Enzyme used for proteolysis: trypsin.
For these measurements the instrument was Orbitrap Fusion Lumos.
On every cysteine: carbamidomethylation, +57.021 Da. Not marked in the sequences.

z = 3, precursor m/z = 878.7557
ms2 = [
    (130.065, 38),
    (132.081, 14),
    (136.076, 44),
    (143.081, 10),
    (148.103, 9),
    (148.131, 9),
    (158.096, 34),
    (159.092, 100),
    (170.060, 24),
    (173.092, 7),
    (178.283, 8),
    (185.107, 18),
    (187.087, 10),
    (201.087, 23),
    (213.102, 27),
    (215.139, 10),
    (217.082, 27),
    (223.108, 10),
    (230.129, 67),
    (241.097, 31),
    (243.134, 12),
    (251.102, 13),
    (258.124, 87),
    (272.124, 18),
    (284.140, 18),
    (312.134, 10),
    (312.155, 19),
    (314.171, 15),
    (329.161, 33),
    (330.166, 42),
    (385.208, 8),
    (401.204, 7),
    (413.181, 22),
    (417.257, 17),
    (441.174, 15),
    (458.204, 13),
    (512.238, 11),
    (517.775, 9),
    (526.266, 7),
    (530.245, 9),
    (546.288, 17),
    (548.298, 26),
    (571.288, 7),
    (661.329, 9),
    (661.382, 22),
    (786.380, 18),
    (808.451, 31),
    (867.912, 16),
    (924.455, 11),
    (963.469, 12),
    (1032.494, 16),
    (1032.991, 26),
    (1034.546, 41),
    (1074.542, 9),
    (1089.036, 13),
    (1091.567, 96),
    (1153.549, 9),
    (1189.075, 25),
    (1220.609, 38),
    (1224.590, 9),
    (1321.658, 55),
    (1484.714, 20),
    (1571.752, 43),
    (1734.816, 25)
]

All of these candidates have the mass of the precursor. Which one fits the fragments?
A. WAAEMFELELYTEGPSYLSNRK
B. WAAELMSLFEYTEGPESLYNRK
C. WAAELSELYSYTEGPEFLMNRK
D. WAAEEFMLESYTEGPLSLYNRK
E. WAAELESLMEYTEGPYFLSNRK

Candidate C. A count of matched b and y ions gives 8 for A, 10 for B, 26 for C, 8 for D and 13 for E.

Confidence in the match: high
What each peak is: 417.257 -> y3, 548.298 -> y4, 661.382 -> y5, 808.451 -> y6, 1034.546 -> y8, 517.775 -> y8^2, 1091.567 -> y9, 546.288 -> y9^2, 1220.609 -> y10, 1321.658 -> y11, 661.329 -> y11^2, 1484.714 -> y12, 1571.752 -> y13, 786.380 -> y13^2, 1734.816 -> y14, 867.912 -> y14^2, 924.455 -> y15^2, 1032.494 -> y17^2, 1089.036 -> y18^2, 1153.549 -> y19^2, 1189.075 -> y20^2, 1224.590 -> y21^2, 258.124 -> b2, 329.161 -> b3, 458.204 -> b4, 571.288 -> b5, 1074.542 -> y9-NH3, 230.129 -> a2, 143.081 -> int. AA, 173.092 -> int. AE-CO, 201.087 -> int. AE, 215.139 -> int. EL-CO, 217.082 -> int. SE, 223.108 -> int. YS-CO, 243.134 -> int. EL, 251.102 -> int. YS, 272.124 -> int. AAE, 312.155 -> int. ELS-H2O, 314.171 -> int. AEL, 330.166 -> int. ELS, 385.208 -> int. AAEL, 401.204 -> int. AELS, 136.076 -> Y immonium, 159.092 -> W immonium, 1032.991 -> y17^2 M+1